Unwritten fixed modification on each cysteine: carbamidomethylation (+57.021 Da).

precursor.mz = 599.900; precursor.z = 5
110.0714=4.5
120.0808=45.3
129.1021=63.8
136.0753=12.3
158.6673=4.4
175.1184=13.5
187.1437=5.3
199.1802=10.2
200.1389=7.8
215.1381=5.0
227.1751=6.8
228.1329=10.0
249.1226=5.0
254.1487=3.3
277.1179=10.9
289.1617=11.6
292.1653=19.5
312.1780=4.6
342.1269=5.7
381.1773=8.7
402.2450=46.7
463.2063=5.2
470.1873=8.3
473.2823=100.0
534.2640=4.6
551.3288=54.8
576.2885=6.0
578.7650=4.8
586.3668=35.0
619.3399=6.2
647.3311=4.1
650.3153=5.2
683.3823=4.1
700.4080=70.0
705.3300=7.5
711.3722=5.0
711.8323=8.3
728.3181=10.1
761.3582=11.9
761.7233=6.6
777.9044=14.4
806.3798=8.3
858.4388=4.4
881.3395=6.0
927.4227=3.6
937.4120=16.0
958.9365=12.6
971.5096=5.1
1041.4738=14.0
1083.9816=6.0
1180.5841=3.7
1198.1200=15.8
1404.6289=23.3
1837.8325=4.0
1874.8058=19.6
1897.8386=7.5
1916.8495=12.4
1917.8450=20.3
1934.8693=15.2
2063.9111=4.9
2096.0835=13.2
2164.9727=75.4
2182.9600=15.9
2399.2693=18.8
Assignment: YKPDEQPSLMPHHDASTFTINIALNR
Confidence in the match: 90%
PTMs: none
Theoretical neutral mass: 2994.4658 Da
Explained intensity: 59%
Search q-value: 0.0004
Source protein: Procollagen-lysine,2-oxoglutarate 5-dioxygenase 1 (PLOD1, Q02809)
Residues: 645-670
Measured neutral mass: 2994.464 Da
Residues the ladder does not order: Y1-K2, P3-Q6, P7-T17, T19-I20
Identified fragments: 473.2823 [y4], 2164.9727 [b19-H2O], 700.4080 [y6], 402.2450 [y3], 120.0808 [imm. F], 586.3668 [y5], 1917.8450 [b17-NH3], 292.1653 [b2], 1934.8693 [b17], 777.9044 [y14-H2O^2+], 1041.4738 [b18^2+], 175.1184 [y1], 958.9365 [b17-H2O^2+], 1916.8495 [b17-H2O], 136.0753 [imm. Y], 289.1617 [y2], 228.1329 [internal IN], 381.1773 [b6^2+], 470.1873 [internal PDEQ], 200.1389 [internal IN-CO], 342.1269 [internal PDE], 187.1437 [internal TI-CO], 215.1381 [internal TI], 249.1226 [internal TF], 2063.9111 [b18-H2O], 110.0714 [imm. H], 683.3823 [y6-NH3], 927.4227 [b8-H2O]

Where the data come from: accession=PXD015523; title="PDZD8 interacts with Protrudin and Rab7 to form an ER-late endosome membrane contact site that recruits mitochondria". The analysed material came from Homo sapiens. DSP-crosslinked HCT116 lysates; antibody pull-down on protein G magnetic beads, on-column trypsin digestion, C18 StageTips; 50 cm PepMap column, 140 min gradient, Q Exactive Plus, data-dependent top-10 HCD; MaxQuant/Andromeda peak lists. Sample details: strain: HCT116; material: cells; treatment: DSP crosslinking; extract: immunoprecipitation, on-bead tryptic digest. The proteins were cleaved with trypsin. Instrument = Q Exactive Plus. Where isotope peaks gave a fragment's charge, it was converted to its singly charged m/z.